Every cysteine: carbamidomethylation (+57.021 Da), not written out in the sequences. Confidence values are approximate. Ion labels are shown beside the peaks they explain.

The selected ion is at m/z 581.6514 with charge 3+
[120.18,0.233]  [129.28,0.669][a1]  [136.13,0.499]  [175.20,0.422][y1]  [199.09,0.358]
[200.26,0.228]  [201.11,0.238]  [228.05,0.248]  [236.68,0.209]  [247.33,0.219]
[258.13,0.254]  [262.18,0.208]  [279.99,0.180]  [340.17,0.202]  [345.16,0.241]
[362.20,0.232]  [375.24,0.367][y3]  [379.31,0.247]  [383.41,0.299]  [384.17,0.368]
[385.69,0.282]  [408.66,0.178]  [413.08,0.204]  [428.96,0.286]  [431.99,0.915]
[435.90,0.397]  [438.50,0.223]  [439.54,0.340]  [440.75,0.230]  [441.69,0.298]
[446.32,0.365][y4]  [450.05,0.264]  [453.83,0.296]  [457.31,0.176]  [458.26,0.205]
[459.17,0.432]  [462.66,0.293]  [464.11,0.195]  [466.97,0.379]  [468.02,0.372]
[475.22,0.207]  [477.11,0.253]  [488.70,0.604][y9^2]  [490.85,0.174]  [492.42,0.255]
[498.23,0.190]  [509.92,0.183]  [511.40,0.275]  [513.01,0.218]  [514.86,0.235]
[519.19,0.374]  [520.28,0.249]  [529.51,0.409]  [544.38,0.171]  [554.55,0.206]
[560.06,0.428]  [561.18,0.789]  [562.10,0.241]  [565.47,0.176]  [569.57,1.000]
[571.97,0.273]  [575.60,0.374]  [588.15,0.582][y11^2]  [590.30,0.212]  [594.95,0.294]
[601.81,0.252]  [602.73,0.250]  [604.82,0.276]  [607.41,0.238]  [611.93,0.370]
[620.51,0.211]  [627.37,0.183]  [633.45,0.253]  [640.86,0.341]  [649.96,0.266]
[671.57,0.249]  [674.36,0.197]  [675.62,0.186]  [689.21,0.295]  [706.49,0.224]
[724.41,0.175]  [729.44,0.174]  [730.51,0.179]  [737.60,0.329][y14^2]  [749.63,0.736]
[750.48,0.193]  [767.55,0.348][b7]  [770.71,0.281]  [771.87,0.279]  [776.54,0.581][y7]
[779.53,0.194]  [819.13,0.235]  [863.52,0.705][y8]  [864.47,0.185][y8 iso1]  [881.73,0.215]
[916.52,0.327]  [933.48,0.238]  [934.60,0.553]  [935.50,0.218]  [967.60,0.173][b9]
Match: RIDLAPTLSSKDAAER
Confidence: 99%
Modified residues: none
Monoisotopic mass: 1741.9323 Da
Error: +0.1 ppm
Backbone bonds with an ion: 8 of 15
Observed mass: 1741.932 Da

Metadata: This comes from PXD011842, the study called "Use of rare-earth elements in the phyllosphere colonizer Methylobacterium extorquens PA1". The specimen is from Methylorubrum extorquens PA1. Sample conditions: strain: PA1; material: bacterial cells. The peptides come from proteins digested with trypsin. The peptide ions were fragmented by HCD; the mass spectrometer was Orbitrap Fusion. The fragment scans are low resolution (about ±0.5 m/z).